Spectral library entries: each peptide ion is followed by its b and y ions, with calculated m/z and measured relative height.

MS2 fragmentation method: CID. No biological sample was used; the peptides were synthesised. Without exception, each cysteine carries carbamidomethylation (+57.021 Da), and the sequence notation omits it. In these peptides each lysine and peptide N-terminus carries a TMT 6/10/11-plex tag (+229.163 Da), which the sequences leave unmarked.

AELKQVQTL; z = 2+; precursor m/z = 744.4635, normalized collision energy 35
mz:301.207 ab:60 b1+
mz:430.250 ab:170 b2+
mz:450.800 ab:140 b4++
mz:514.829 ab:410 b5++
mz:543.334 ab:80 b3+
mz:564.363 ab:510 b6++
mz:628.392 ab:1000 b7++
mz:678.916 ab:480 b8++
mz:900.592 ab:80 b4+
mz:945.593 ab:120 y6+
mz:1028.651 ab:90 b5+
mz:1058.677 ab:130 y7+
mz:1127.719 ab:130 b6+
mz:1187.720 ab:80 y8+
mz:1255.777 ab:20 b7+

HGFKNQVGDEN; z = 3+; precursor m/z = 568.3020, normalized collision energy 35
mz:262.103 ab:20 y2+
mz:367.229 ab:90 b1+
mz:377.130 ab:20 y3+
mz:424.251 ab:180 b2+
mz:434.152 ab:60 y4+
mz:464.792 ab:160 b4++
mz:521.814 ab:140 b5++
mz:533.220 ab:80 y5+
mz:571.319 ab:20 b3+
mz:585.843 ab:550 b6++
mz:635.377 ab:1000 b7++
mz:661.279 ab:30 y6+
mz:663.888 ab:210 b8++
mz:668.838 ab:70 y10++
mz:721.401 ab:510 b9++
mz:775.322 ab:20 y7+
mz:785.923 ab:490 b10++

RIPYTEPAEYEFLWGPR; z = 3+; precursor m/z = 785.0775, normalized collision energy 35
mz:258.140 ab:30 y4++
mz:272.172 ab:10 y2+
mz:298.708 ab:40 b3++
mz:329.193 ab:150 y3+
mz:380.239 ab:10 b4++
mz:386.271 ab:70 b1+
mz:430.763 ab:110 b5++
mz:495.285 ab:950 b6++
mz:499.355 ab:80 b2+
mz:515.273 ab:190 y4+
mz:543.811 ab:270 b7++
mz:579.329 ab:320 b8++
mz:596.408 ab:60 b3+
mz:628.357 ab:180 y5+
mz:634.309 ab:40 y10++
mz:643.851 ab:1000 b9++
mz:682.835 ab:170 y11++
mz:725.382 ab:300 b10++
mz:747.357 ab:150 y12++
mz:759.471 ab:180 b4+
mz:775.425 ab:470 y6+
mz:789.904 ab:190 b11++
mz:797.880 ab:40 y13++
mz:860.519 ab:70 b5+
mz:863.438 ab:390 b12++
mz:879.412 ab:30 y14++
mz:904.468 ab:260 y7+
mz:919.980 ab:370 b13++
mz:927.938 ab:70 y15++
mz:984.481 ab:30 y16++
mz:989.562 ab:400 b6+
mz:1013.020 ab:120 b14++
mz:1041.530 ab:120 b15++
mz:1067.531 ab:410 y8+
mz:1090.057 ab:50 b16++
mz:1157.652 ab:50 b8+
mz:1196.573 ab:210 y9+
mz:1267.611 ab:120 y10+
mz:1286.694 ab:30 b9+
mz:1364.663 ab:450 y11+
mz:1493.706 ab:20 y12+
mz:1578.800 ab:10 b11+
mz:1594.754 ab:10 y13+
mz:1725.869 ab:10 b12+

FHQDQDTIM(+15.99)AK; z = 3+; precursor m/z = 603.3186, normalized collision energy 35
mz:297.678 ab:116 y3++
mz:321.682 ab:58 b3++
mz:354.220 ab:130 y4++
mz:376.276 ab:435 y1+
mz:377.239 ab:101 b1+
mz:379.195 ab:188 b4++
mz:404.744 ab:29 y5++
mz:443.224 ab:232 b5++
mz:447.313 ab:812 y2+
mz:462.257 ab:29 y6++
mz:500.738 ab:507 b6++
mz:514.298 ab:188 b2+
mz:526.286 ab:58 y7++
mz:551.262 ab:768 b7++
mz:583.800 ab:43 y8++
mz:607.804 ab:87 b8++
mz:642.356 ab:87 b3+
mz:647.829 ab:29 y9++
mz:681.321 ab:1000 b9++
mz:707.432 ab:290 y4+
mz:716.359 ab:29 y10++
mz:716.840 ab:304 b10++
mz:757.383 ab:145 b4+
mz:808.480 ab:159 y5+
mz:885.442 ab:87 b5+
mz:923.507 ab:72 y6+
mz:1000.469 ab:87 b6+
mz:1051.566 ab:29 y7+
mz:1101.516 ab:58 b7+
mz:1214.600 ab:43 b8+

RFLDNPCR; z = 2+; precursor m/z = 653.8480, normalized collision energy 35
mz:386.271 ab:30 b1+
mz:432.202 ab:30 y3+
mz:486.777 ab:10 b6++
mz:533.340 ab:10 b2+
mz:546.245 ab:1000 y4+
mz:566.792 ab:30 b7++
mz:761.451 ab:980 b4+
mz:774.356 ab:10 y6+
mz:875.494 ab:30 b5+
mz:921.425 ab:50 y7+
mz:1132.577 ab:20 b7+

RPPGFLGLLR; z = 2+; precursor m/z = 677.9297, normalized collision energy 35
mz:386.271 ab:290 b1+
mz:458.309 ab:20 y4+
mz:477.790 ab:30 b7++
mz:485.298 ab:30 y9++
mz:534.332 ab:90 b8++
mz:571.393 ab:30 y5+
mz:590.874 ab:110 b9++
mz:637.398 ab:30 b4+
mz:718.461 ab:10 y6+
mz:775.482 ab:40 y7+
mz:784.467 ab:20 b5+
mz:872.535 ab:30 y8+
mz:897.551 ab:20 b6+
mz:954.572 ab:20 b7+
mz:969.588 ab:1000 y9+
mz:1067.656 ab:40 b8+
mz:1180.740 ab:120 b9+

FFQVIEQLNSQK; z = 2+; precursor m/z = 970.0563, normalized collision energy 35
mz:376.276 ab:380 y1+
mz:377.239 ab:380 b1+
mz:504.334 ab:160 y2+
mz:524.307 ab:360 b2+
mz:591.366 ab:280 y3+
mz:652.366 ab:1000 b3+
mz:705.409 ab:590 y4+
mz:708.406 ab:10 y10++
mz:751.434 ab:960 b4+
mz:818.493 ab:490 y5+
mz:864.518 ab:840 b5+
mz:946.552 ab:580 y6+
mz:993.561 ab:630 b6+
mz:1075.594 ab:900 y7+
mz:1121.619 ab:520 b7+
mz:1188.679 ab:910 y8+
mz:1234.703 ab:340 b8+
mz:1287.747 ab:390 y9+
mz:1348.746 ab:170 b9+
mz:1415.806 ab:240 y10+
mz:1435.778 ab:70 b10+
mz:1562.874 ab:290 y11+
mz:1563.837 ab:280 b11+

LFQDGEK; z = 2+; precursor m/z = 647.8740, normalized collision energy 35
mz:343.254 ab:220 b1+
mz:376.276 ab:220 y1+
mz:490.323 ab:150 b2+
mz:505.318 ab:20 y2+
mz:562.340 ab:1000 y3+
mz:618.381 ab:120 b3+
mz:677.367 ab:140 y4+
mz:733.408 ab:880 b4+
mz:790.430 ab:30 b5+
mz:805.425 ab:100 y5+
mz:919.472 ab:130 b6+
mz:952.494 ab:310 y6+